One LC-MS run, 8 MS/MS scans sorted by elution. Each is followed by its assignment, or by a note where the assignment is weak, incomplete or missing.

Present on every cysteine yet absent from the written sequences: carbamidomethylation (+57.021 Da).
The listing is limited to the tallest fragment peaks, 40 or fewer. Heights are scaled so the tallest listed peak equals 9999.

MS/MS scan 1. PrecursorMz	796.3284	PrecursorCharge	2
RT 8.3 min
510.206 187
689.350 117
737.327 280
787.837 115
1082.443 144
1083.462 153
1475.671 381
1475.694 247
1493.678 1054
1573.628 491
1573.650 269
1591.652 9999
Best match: VRSS[+79.9663]PSGNTQSS[+79.9663]PK
ID confidence: 25%
Lower-ranked matches: VRSS[+79.9663]PSGNTQS[+79.9663]SPK (prob. 10%); VRS[+79.9663]SPSGNTQSS[+79.9663]PK (prob. 5%); VRSS[+79.9663]PS[+79.9663]GNTQSSPK (prob. 5%)
These differ only in where the modification sits.
Peaks accounted for for the leading candidate: 1591.652 p | 510.206 b4 | 1082.443 y10

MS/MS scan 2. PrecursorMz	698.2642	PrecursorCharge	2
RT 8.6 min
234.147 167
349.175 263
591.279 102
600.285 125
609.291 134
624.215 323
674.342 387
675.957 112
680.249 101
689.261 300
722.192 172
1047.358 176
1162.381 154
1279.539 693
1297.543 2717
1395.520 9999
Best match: S[+79.9663]RSGSS[+79.9663]PEVDSK
ID confidence: 30%
Lower-ranked matches: SRS[+79.9663]GSS[+79.9663]PEVDSK (prob. 20%); SRSGS[+79.9663]S[+79.9663]PEVDSK (prob. 15%); S[+79.9663]RS[+79.9663]GSSPEVDSK (prob. 10%)
These differ only in where the modification sits.
Peaks accounted for for the leading candidate: 1395.520 p | 674.342 y6 | 624.215 b6-98 | 689.261 p-18^2+ | 349.175 y3 | 1047.358 b9 | 722.192 b6 | 234.147 y2 | 1162.381 b10

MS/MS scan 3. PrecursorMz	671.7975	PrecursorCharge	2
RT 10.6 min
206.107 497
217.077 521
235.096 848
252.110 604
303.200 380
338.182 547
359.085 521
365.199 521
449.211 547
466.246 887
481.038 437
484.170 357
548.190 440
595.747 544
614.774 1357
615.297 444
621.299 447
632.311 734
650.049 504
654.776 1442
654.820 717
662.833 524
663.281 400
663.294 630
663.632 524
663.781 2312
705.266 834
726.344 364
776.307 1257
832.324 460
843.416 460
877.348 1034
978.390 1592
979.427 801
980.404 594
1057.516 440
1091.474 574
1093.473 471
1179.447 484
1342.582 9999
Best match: NHLTTASNY[+79.9663]NK
ID confidence: 99%
Lower-ranked matches: -
Elemental formula: C53H84N17O22P
Error: +6.7 ppm
Residues the ladder does not order: S7-K11
Peaks accounted for: 1342.582 p | 978.390 y8 | 614.774 y10^2+ | 776.307 y6 | 877.348 y7 | 466.246 b4 | 705.266 y5 | 252.110 b2 | 1091.474 y9 | 449.211 b4-17 | 365.199 b3 | 1179.447 b10-17 | 621.299 b6-17 | 663.281 p-17^2+

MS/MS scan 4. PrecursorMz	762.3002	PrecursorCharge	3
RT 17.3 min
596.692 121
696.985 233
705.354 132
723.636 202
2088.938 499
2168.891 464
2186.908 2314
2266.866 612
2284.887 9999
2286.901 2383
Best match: no confident match

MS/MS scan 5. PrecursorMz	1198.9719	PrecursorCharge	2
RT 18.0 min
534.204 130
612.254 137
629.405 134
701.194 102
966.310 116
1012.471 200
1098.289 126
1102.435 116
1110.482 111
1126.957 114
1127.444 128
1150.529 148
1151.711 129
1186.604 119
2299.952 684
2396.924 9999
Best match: KLEKEEEEGIS[+79.9663]QESS[+79.9663]EEEQ
ID confidence: 25%
Lower-ranked matches: KLEKEEEEGIS[+79.9663]QES[+79.9663]SEEEQ (prob. 20%); KLEKEEEEGISQES[+79.9663]S[+79.9663]EEEQ (prob. 15%)
These differ only in where the modification sits.
Peaks accounted for for the leading candidate: 2396.924 p | 534.204 y4 | 701.194 y5

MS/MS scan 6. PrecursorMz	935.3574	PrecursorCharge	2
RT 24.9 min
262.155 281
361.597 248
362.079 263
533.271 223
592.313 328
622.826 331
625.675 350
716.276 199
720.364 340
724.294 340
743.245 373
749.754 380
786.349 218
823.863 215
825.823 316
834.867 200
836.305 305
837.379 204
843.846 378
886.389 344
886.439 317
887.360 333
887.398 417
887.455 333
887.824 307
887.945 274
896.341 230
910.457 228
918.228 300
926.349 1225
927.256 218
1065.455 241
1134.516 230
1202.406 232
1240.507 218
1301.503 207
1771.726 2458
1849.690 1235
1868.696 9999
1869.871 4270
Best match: LLEDS[+79.9663]EESS[+79.9663]EETVSR
ID confidence: 55%
Lower-ranked matches: LLEDS[+79.9663]EESSEET[+79.9663]VSR (prob. 10%); LLEDS[+79.9663]EES[+79.9663]SEETVSR (prob. 10%); LLEDSEES[+79.9663]S[+79.9663]EETVSR (prob. 10%)
These differ only in where the modification sits.
Peaks accounted for for the leading candidate: 926.349 p-18^2+ | 720.364 y6 | 887.360 y7 | 262.155 y2 | 896.341 b7 | 1301.503 y11-98

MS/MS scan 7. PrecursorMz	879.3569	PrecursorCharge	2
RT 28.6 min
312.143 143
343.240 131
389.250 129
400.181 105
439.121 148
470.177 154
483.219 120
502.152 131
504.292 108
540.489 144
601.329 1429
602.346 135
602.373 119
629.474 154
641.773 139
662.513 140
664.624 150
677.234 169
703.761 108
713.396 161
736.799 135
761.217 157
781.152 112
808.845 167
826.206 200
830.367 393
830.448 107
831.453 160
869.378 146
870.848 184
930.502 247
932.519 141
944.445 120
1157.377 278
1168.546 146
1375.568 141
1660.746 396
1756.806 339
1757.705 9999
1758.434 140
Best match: S[+79.9663]KSDSY[+79.9663]TLDPDTLR
ID confidence: 50%
Lower-ranked matches: SKS[+79.9663]DSY[+79.9663]TLDPDTLR (prob. 15%); S[+79.9663]KSDS[+79.9663]YTLDPDTLR (prob. 15%)
These differ only in where the modification sits.
Peaks accounted for for the leading candidate: 1757.705 p | 601.329 y5 | 830.367 p-98^2+ | 1157.377 b9 | 870.848 p-17^2+ | 1375.568 y11 | 389.250 y3 | 400.181 b4-98

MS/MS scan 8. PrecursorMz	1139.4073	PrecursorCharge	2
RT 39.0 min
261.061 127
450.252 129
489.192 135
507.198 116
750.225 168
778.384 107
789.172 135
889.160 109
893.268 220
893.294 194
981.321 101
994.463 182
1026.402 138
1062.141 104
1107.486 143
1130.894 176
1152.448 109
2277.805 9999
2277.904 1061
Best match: SAAEM[+15.9949]Y[+79.9663]GSSFDLDY[+79.9663]DFQR
ID confidence: 15%
Lower-ranked matches: SAAEM[+15.9949]Y[+79.9663]GSS[+79.9663]FDLDYDFQR (prob. 15%); S[+79.9663]AAEM[+15.9949]YGSS[+79.9663]FDLDYDFQR (prob. 10%); SAAEM[+15.9949]YGS[+79.9663]SFDLDY[+79.9663]DFQR (prob. 5%)
These differ only in where the modification sits.
Peaks accounted for for the leading candidate: 2277.805 p | 893.268 b8 | 1130.894 p-17^2+ | 450.252 y3

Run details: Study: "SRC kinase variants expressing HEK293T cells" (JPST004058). The sample originates from Homo sapiens. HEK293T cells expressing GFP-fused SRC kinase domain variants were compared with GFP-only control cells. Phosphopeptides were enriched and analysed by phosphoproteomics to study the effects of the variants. The sample: strain: HEK293T; material: cell lysate; extract: TiO2 phosphopeptide enrichment. The peptides result from digestion with trypsin.